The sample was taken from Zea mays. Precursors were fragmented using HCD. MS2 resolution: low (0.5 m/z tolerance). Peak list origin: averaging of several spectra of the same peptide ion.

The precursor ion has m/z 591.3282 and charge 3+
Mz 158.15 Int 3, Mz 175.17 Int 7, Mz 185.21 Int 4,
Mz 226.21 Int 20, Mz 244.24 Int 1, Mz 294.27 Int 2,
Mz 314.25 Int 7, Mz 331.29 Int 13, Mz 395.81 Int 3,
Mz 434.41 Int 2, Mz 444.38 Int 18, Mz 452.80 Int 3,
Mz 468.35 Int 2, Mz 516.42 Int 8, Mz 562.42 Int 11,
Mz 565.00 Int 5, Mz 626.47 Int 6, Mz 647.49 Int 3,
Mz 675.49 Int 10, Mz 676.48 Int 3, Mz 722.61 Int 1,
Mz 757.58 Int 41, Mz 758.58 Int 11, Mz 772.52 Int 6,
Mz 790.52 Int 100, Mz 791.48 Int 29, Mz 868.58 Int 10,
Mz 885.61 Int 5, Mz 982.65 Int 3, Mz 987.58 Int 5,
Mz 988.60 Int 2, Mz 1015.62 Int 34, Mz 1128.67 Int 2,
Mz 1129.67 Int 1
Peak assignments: y(1) = 175.17, y(3) = 331.29, y(4) = 444.38, y(7) = 757.58, y(8) = 885.61, y(9) = 982.65, b(4) = 562.42, b(5) = 675.49, b(6) = 790.52, b(6)^2 = 395.81, b(8) = 1015.62, b(9) = 1128.67, b(9)^2 = 565.00, y(1)-NH3 = 158.15, y(3)-NH3 = 314.25, y(6)-H2O = 626.47, y(8)-NH3 = 868.58, b(6)-H2O = 772.52, a(5) = 647.49, b(5) M+1 = 676.48, y(7) M+1 = 758.58, b(6) M+1 = 791.48, b(9) M+1 = 1129.67
Suggested sequence: YRIELDPQLEALVGR (0.99)
Formula: C79H130N22O24; Intensity explained: 87%; Source protein: Casein kinase II subunit alpha (ACK2, P28523); Species: Zea mays; Order not fixed by the main ion series: Y1-E4, E10-A11, V13-G14